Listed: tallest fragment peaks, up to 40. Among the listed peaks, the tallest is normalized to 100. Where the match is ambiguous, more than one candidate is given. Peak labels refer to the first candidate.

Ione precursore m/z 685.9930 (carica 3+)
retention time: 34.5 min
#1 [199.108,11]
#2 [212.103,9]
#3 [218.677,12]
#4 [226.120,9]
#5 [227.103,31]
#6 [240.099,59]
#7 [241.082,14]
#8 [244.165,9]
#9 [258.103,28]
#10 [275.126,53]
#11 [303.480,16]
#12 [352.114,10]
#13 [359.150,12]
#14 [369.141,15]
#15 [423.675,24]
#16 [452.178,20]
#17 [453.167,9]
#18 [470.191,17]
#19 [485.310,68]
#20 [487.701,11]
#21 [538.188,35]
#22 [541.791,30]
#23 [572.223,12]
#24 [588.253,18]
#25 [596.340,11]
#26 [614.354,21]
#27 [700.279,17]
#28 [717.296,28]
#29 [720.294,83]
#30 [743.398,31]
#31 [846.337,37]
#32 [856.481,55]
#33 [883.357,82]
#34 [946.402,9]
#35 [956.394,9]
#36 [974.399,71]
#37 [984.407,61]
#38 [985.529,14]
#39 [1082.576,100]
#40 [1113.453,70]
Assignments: 199.11 [internal PE-CO]; 226.12 [internal QP]; 227.10 [internal PE]; 275.13 [b2+]; 359.15 [b6++]; 423.68 [b7++]; 485.31 [y4+]; 487.70 [b8++]; 541.79 [y9++]; 572.22 [internal PSEEE]; 588.25 [b5+]; 596.34 [y5-H2O+]; 614.35 [y5+]; 700.28 [internal PSEEEQ]; 717.30 [b6+]; 743.40 [y6+]; 846.34 [b7+]; 856.48 [y7+]; 946.40 [a8+]; 956.39 [b8-H2O+]; 974.40 [b8+]; 985.53 [y8+]; 1082.58 [y9+]
Interpretation: HHPSEEEQPELEEPQLK
Confidence: 0.99
Molecular formula: C88H134N24O33; Precursor error: +1.3 ppm; Intensity explained: 55%; Bond coverage: 10 of 16; Protein match: DNA replication licensing factor Mcm2 (Mcm2, P49735); Taxon: Drosophila melanogaster; Measured neutral mass: 2054.957 Da; Residues the ladder does not order: P3-E5, P14-K17

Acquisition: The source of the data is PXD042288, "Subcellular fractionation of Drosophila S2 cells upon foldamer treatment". In terms of species, the sample is from Drosophila melanogaster. Sample details: material: cultured cells; medium: Schneider's Drosophila medium; time: 48 h. Enzymatic digestion was performed using trypsin. Run on Q Exactive HF, fragmented with HCD.